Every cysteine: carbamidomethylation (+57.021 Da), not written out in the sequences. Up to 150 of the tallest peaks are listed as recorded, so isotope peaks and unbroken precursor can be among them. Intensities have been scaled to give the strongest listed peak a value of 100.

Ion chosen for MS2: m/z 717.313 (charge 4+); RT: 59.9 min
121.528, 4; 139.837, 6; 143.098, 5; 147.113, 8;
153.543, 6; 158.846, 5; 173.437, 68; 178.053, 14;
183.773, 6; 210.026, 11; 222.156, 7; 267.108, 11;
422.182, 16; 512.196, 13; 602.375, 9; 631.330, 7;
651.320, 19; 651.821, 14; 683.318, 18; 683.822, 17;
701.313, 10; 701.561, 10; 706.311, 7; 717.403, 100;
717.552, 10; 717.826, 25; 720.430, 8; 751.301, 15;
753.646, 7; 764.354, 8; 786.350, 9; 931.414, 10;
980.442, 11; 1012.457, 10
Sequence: HENMPPHVEADEDIRDEQDSM[+15.9949]LDK - very likely, 90%
Modifications: oxidation on M21
Chemical formula: C116H180N34O47S2
Monoisotopic mass: 2865.2182 Da
Intensity explained: 36%
Observed mass: 2865.223 Da
Fragment matches: 147.113 is y1 | 683.318 is y11^2 | 1012.457 is y17^2 | 267.108 is b2 | 512.196 is b4 | 706.311 is b6 | 422.182 is b7^2 | 751.301 is b13^2 | 651.320 is y11-CH4SO^2 | 980.442 is y17-CH4SO^2 | 701.313 is parent-CH4SO^4 | 651.821 is y11-CH4SO^2+i | 683.822 is y11^2+i | 701.561 is parent-CH4SO^4+i

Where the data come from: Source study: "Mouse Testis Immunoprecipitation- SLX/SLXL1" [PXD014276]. Sample species: Mus musculus. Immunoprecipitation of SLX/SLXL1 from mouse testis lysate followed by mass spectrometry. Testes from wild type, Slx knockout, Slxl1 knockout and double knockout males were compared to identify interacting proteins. Conditions of this sample: material: testis lysate; treatment: SLX/SLXL1 antibody immunoprecipitation. Digestion was done with trypsin. Peptide fragmentation: HCD.